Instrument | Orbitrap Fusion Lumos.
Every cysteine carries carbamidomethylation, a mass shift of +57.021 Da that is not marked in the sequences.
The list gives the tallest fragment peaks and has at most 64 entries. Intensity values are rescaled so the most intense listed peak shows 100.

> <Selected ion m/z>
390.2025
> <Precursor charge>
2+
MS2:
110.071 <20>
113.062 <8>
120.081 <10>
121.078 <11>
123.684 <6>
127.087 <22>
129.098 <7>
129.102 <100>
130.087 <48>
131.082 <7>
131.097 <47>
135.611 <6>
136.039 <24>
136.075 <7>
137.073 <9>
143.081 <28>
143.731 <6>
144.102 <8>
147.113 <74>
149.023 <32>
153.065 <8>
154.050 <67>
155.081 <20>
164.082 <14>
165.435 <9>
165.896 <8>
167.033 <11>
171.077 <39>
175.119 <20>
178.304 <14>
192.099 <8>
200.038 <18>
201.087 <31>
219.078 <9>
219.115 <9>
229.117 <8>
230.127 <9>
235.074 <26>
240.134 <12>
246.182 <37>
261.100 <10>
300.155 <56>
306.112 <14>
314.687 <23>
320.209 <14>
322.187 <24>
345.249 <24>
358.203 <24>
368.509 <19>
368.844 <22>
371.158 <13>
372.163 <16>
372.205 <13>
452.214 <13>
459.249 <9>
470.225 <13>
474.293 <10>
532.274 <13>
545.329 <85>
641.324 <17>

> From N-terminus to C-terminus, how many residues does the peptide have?
It contains 7 residues.

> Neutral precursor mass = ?
First m/z − 1.00728, then × 2: 778.390 Da.

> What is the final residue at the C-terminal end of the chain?
K, lysine.

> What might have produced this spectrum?
* SM[Oxidation]AEVVK (0.99)

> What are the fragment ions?
129.102  y1-H2O
130.087  y1-NH3
147.113  y1
171.077  b2-CH4SO
235.074  b2
246.182  y2
300.155  internal AEV
306.112  b3
345.249  y3
358.203  parent-CH4SO 2+
371.158  b4-CH4SO
470.225  b5-CH4SO
474.293  y4
545.329  y5